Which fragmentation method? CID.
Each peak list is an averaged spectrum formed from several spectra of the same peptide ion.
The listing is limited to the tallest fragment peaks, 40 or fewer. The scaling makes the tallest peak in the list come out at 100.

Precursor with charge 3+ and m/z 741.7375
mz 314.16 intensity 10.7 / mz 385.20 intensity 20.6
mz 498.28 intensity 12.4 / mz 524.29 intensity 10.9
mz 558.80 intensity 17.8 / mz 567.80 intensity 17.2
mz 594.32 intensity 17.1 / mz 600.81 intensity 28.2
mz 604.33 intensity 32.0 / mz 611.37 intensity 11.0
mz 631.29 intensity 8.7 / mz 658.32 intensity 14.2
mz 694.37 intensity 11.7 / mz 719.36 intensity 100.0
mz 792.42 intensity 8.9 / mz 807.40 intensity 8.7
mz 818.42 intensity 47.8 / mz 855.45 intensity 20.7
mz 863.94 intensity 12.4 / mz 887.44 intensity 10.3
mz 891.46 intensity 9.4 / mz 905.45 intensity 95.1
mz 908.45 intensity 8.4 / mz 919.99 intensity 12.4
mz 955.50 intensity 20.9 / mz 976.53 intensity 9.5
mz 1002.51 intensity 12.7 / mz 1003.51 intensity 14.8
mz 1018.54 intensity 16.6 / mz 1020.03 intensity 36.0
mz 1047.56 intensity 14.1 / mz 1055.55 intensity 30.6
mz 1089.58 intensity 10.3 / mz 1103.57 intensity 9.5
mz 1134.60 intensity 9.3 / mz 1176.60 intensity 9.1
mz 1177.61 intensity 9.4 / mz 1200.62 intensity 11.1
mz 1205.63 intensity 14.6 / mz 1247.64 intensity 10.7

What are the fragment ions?
b3: 314.16
b4: 385.20
b5: 498.28
b10(2+): 524.29
b11-H2O(2+): 558.80
b11(2+): 567.80
b12-H2O(2+): 594.32
y5: 604.33
b6: 611.37
b14-H2O(2+): 694.37
y6: 719.36
y7: 818.42
y8-H2O: 887.44
y8: 905.45
y17(2+): 919.99
y18(2+): 955.50
b9: 976.53
y9: 1018.54
y19(2+): 1020.03
b10: 1047.56
y20(2+): 1055.55
y10: 1089.58
b11: 1134.60
y11: 1176.60
y11 13C: 1177.61
b12: 1205.63
y12: 1247.64

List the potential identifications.
IAEAIIEHVASALSVDTNTIR
Probability correct: 99%

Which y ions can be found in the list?
y5, y6, y7, y8, y9, y10, y11, y12, y17, y18, y19 and y20.

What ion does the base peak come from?
The peak at m/z 719.36 is assigned to y6, which represents the last 6 residues (DTNTIR), charge 1+.

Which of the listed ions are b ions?
b3, b4, b5, b6, b9, b10, b11 and b12.

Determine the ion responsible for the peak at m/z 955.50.
m/z 955.50 = y18(2+); the last 18 residues (AIIEHVASALSVDTNTIR), charge 2+.